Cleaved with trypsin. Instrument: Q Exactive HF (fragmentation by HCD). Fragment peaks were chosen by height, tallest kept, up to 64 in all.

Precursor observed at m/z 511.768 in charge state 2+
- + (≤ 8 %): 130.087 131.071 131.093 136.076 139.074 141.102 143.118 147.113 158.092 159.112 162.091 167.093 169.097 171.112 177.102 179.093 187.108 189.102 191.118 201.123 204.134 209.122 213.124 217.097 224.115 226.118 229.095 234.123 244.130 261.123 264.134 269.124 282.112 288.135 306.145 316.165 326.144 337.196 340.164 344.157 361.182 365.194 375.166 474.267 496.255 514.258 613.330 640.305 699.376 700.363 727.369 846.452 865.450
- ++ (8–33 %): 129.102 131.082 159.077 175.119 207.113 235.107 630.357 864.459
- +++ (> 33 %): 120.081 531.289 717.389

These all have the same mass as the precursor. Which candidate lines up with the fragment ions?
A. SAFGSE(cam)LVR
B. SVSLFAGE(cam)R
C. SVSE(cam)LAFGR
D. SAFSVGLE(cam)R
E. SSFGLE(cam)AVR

Candidate D.

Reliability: 90%
Fragment annotation: 175.12 y_1, 361.18 y_2, 474.27 y_3, 531.29 y_4, 630.36 y_5, 717.39 y_6, 864.46 y_7, 159.08 b_2, 306.15 b_3, 158.09 y_1-NH3, 344.16 y_2-NH3, 514.26 y_4-NH3, 613.33 y_5-NH3, 699.38 y_6-H2O, 700.36 y_6-NH3, 846.45 y_7-H2O, 288.14 b_3-H2O, 375.17 b_4-H2O, 131.08 a_2, 143.12 int. GL-CO, 159.11 int. SV-CO, 169.10 int. SV-H2O, 171.11 int. GL, 187.11 int. SV, 207.11 int. FS-CO, 217.10 int. FS-H2O, 226.12 int. SVG-H2O, 235.11 int. FS, 244.13 int. SVG, 120.08 immonium F